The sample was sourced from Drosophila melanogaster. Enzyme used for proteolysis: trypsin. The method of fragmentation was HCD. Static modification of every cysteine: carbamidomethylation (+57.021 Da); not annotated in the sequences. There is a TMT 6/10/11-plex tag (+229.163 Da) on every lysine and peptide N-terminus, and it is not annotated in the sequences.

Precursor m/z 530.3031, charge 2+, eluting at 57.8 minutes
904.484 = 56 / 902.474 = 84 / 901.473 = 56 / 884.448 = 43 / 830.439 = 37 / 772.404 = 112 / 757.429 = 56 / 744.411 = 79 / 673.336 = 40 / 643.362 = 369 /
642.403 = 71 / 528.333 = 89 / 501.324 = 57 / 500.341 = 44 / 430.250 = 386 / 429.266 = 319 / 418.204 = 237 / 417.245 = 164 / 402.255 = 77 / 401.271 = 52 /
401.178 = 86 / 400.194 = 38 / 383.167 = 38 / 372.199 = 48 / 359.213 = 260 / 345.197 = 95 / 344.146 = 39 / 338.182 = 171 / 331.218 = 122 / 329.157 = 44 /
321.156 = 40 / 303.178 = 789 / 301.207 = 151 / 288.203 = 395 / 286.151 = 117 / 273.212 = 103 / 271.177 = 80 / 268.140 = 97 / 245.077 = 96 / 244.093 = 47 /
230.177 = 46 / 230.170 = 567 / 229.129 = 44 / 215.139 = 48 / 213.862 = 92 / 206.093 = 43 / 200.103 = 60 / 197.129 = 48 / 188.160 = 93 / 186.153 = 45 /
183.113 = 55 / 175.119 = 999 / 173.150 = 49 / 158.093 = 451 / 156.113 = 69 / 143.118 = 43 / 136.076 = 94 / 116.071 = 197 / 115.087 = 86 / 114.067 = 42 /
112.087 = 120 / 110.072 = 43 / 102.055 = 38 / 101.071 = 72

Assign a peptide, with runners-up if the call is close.
AQVDEIR
Reliability: near certain, 99%

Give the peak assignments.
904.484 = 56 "none" / 902.474 = 84 "none" / 901.473 = 56 "none" / 884.448 = 43 "none" / 830.439 = 37 "none" / 772.404 = 112 "b5" / 757.429 = 56 "none" / 744.411 = 79 "a5" / 673.336 = 40 "none" / 643.362 = 369 "b4" /
642.403 = 71 "none" / 528.333 = 89 "b3" / 501.324 = 57 "none" / 500.341 = 44 "a3" / 430.250 = 386 "none" / 429.266 = 319 "b2" / 418.204 = 237 "none" / 417.245 = 164 "y3" / 402.255 = 77 "none" / 401.271 = 52 "a2" /
401.178 = 86 "none" / 400.194 = 38 "none" / 383.167 = 38 "none" / 372.199 = 48 "none" / 359.213 = 260 "none" / 345.197 = 95 "none" / 344.146 = 39 "VDE internal" / 338.182 = 171 "none" / 331.218 = 122 "none" / 329.157 = 44 "none" /
321.156 = 40 "none" / 303.178 = 789 "none" / 301.207 = 151 "b1" / 288.203 = 395 "y2" / 286.151 = 117 "none" / 273.212 = 103 "a1" / 271.177 = 80 "y2-NH3" / 268.140 = 97 "none" / 245.077 = 96 "none" / 244.093 = 47 "none" /
230.177 = 46 "none" / 230.170 = 567 "cleaved tag" / 229.129 = 44 "none" / 215.139 = 48 "none" / 213.862 = 92 "none" / 206.093 = 43 "none" / 200.103 = 60 "none" / 197.129 = 48 "none" / 188.160 = 93 "none" / 186.153 = 45 "none" /
183.113 = 55 "none" / 175.119 = 999 "y1" / 173.150 = 49 "none" / 158.093 = 451 "y1-NH3" / 156.113 = 69 "none" / 143.118 = 43 "none" / 136.076 = 94 "none" / 116.071 = 197 "none" / 115.087 = 86 "none" / 114.067 = 42 "none" /
112.087 = 120 "immonium R-NH3" / 110.072 = 43 "none" / 102.055 = 38 "immonium E" / 101.071 = 72 "immonium Q"

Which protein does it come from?
Serine hydroxymethyltransferase (Shmt, Q9W457), residues 513 to 519.

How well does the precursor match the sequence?
The theoretical m/z is 530.3034, which gives an error of -0.6 ppm.

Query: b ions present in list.
b1, b2, b3, b4 and b5.

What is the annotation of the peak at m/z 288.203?
m/z 288.203 is y2: the last 2 residues (IR), charge 1+.